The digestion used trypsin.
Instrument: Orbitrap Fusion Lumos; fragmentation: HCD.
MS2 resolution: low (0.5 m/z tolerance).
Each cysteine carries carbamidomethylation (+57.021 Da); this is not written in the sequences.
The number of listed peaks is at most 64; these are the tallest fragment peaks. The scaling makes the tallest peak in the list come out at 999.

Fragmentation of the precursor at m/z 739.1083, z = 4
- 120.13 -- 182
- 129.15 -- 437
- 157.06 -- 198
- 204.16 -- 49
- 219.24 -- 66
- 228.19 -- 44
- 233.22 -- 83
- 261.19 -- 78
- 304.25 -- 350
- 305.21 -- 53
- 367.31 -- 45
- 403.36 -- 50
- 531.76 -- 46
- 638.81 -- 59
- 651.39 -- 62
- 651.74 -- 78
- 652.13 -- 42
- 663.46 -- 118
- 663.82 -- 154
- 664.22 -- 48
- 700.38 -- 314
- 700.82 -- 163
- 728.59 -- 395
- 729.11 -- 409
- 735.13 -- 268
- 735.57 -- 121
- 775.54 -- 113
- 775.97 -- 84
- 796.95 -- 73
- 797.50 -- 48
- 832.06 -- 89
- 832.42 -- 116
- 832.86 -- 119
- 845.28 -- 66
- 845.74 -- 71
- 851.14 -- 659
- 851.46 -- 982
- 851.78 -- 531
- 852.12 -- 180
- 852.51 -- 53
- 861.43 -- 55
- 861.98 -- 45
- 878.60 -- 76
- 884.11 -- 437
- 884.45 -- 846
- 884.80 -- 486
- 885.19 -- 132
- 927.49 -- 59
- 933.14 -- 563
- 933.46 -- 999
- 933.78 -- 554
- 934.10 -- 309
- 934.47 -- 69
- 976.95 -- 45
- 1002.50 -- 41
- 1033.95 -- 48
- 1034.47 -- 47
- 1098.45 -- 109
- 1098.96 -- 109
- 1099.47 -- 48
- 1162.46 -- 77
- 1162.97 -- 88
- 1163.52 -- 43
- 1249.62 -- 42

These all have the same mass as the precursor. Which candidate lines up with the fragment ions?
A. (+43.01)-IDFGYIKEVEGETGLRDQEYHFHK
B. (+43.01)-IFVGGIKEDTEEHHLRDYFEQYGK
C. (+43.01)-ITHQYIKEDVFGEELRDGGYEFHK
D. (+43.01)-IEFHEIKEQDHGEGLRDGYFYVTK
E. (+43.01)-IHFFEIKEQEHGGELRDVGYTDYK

Which one? B, (+43.01)-IFVGGIKEDTEEHHLRDYFEQYGK. The number of matched b and y ions is 5 for A, 20 for B, 4 for C, 3 for D and 4 for E.

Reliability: fairly high
Peaks accounted for: {"y2": 204.16, "y3": 367.31, "y12(2+)": 796.95, "y12(3+)": 531.76, "y13(2+)": 861.43, "y16(2+)": 1033.95, "y17(2+)": 1098.45, "y18(2+)": 1162.97, "y18(3+)": 775.54, "y20(3+)": 832.42, "y21(3+)": 851.46, "y22(3+)": 884.45, "y23(3+)": 933.46, "b1": 157.06, "b2": 304.25, "b3": 403.36, "b9": 1002.50, "a1 or y1-H2O": 129.15, "b18(3+) or y11(2+)": 728.59, "imm F": 120.13}